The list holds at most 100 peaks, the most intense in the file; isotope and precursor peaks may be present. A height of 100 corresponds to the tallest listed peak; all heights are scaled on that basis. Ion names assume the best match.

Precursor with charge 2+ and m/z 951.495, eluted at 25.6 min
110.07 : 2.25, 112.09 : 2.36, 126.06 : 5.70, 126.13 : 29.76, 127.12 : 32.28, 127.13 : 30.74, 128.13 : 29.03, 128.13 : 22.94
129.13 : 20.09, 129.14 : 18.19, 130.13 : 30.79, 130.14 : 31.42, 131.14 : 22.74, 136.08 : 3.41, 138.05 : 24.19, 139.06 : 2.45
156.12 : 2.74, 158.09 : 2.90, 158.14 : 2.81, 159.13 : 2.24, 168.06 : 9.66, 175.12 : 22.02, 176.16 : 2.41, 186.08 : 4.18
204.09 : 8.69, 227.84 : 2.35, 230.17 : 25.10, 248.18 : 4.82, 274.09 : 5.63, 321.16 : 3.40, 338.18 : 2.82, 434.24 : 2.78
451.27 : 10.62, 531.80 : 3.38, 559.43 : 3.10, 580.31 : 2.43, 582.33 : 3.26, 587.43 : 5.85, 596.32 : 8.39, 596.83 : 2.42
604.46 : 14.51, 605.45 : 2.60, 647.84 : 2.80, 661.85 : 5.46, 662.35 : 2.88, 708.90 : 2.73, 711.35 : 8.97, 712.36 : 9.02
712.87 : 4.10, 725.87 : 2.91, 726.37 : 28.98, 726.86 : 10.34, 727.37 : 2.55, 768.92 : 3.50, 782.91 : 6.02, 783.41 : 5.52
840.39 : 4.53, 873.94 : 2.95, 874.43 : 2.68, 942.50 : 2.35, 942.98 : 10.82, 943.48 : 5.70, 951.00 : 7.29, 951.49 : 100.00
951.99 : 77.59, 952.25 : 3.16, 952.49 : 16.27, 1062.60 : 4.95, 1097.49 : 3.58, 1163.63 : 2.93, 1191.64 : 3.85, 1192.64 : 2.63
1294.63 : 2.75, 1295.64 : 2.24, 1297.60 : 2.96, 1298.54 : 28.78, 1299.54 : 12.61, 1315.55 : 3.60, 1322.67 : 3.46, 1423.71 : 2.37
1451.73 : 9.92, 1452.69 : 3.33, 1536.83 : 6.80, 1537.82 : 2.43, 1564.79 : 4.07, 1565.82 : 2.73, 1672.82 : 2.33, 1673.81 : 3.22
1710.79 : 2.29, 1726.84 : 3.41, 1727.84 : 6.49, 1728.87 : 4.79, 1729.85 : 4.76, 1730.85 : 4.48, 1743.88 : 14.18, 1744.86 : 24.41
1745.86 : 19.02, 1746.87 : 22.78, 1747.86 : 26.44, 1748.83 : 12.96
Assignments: 112.09 [R-NH3 immonium] | 126.13 [reporter] | 127.12 [reporter] | 127.13 [reporter] | 128.13 [reporter] | 128.13 [reporter] | 129.13 [reporter] | 129.14 [reporter] | 130.13 [reporter] | 130.14 [reporter] | 131.14 [reporter] | 136.08 [Y immonium] | 158.09 [y1-NH3] | 175.12 [y1] | 230.17 [intact tag] | 321.16 [y2-NH3] | 338.18 [y2] | 434.24 [y3-NH3] | 451.27 [y3] | 559.43 [a1] | 580.31 [y4] | 587.43 [b1] | 596.32 [b5++] | 661.85 [b6++] | 662.35 [b6++ isotope] | 711.35 [y5] | 726.37 [b7++] | 726.86 [b7++ isotope] | 727.37 [b7++ 2nd isotope] | 782.91 [b8++] | 783.41 [b8++ isotope] | 840.39 [y6] | 942.50 [parent-H2O++] | 942.98 [parent-NH3++] | 943.48 [parent-NH3++ isotope] | 951.49 [parent++] | 951.99 [parent++ isotope] | 952.49 [parent++ 2nd isotope] | 1062.60 [b4] | 1097.49 [y8] | 1191.64 [b5] | 1192.64 [b5 isotope] | 1298.54 [y9-NH3] | 1299.54 [y9-NH3 isotope] | 1315.55 [y9] | 1322.67 [b6] | 1451.73 [b7] | 1564.79 [b8] | 1727.84 [b9]
Matches: {"(tmt)-K(tmt)W(diox)QEEMELYR": "fairly high"}
Modified residues: a TMT 6/10/11-plex tag on the N-terminus, a TMT 6/10/11-plex tag on K1 and dioxidation on W2; Formula: C79[13C]8H134N18[15N]2O25S; Bond coverage: 8 of 9; Protein match: Apolipoprotein A-I (APOA1, P02647); Measured neutral mass: 1900.975 Da

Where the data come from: Material from Homo sapiens was analysed. Proteins were proteolysed with trypsin. The fragmentation method was HCD, and the measurements were made on Orbitrap Exploris 480.